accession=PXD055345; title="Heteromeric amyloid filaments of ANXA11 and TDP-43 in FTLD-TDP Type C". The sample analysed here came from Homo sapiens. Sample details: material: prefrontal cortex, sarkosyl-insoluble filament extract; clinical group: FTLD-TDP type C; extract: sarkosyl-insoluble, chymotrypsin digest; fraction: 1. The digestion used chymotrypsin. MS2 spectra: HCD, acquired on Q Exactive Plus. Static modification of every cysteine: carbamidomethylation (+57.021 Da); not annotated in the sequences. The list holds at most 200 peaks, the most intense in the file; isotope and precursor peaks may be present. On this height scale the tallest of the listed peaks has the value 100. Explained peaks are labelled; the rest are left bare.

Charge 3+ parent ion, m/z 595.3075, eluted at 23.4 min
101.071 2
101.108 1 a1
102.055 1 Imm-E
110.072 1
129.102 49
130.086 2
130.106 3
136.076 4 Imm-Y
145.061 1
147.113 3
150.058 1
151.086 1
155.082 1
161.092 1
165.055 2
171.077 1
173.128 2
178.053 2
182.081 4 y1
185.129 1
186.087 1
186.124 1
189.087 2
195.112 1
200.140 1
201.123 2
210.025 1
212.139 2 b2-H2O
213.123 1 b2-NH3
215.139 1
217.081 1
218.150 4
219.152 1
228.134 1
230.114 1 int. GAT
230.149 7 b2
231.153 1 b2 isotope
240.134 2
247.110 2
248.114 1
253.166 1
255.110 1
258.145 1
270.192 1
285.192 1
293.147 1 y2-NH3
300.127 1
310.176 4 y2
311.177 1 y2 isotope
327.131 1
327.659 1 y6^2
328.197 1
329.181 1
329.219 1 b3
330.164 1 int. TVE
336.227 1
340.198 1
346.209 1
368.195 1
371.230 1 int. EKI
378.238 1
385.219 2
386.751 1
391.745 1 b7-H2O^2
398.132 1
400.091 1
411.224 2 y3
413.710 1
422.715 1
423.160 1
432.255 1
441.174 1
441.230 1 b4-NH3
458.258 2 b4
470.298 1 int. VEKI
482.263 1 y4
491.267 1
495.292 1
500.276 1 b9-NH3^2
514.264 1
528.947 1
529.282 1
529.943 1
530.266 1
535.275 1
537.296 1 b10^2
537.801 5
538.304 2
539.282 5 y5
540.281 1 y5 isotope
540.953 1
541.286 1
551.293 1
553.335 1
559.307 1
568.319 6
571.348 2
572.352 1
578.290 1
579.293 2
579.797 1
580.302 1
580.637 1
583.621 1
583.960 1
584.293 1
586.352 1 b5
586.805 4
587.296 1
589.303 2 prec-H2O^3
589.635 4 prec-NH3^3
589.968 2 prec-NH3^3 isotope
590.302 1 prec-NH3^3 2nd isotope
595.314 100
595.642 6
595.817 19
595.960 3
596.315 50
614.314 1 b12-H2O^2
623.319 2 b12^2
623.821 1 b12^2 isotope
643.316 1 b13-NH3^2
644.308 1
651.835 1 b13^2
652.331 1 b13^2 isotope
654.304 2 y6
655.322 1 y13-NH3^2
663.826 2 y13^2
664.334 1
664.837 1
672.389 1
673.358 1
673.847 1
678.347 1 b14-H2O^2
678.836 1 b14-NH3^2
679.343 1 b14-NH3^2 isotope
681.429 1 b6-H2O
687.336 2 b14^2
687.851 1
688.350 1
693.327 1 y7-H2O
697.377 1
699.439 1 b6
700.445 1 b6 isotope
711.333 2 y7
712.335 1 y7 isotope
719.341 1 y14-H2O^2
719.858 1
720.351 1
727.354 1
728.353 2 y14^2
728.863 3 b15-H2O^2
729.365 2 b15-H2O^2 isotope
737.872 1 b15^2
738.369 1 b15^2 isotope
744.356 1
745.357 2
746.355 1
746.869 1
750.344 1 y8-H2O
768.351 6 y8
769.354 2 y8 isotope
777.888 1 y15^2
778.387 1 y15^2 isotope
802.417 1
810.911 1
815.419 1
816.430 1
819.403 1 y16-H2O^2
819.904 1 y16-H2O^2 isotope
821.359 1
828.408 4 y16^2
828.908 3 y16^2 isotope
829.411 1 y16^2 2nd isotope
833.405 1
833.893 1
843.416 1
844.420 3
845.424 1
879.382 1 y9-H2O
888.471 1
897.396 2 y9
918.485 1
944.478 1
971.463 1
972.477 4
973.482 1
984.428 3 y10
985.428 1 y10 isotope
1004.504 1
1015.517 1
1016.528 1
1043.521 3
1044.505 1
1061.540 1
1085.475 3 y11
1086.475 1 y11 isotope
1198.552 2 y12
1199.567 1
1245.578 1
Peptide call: KTVEKITSEGGDGATKY
Est. probability: 99%
Modifications: none
Formula: C76H126N20O29
Cleavages seen: 16 of 16
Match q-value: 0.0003
Measured neutral mass: 1782.901 Da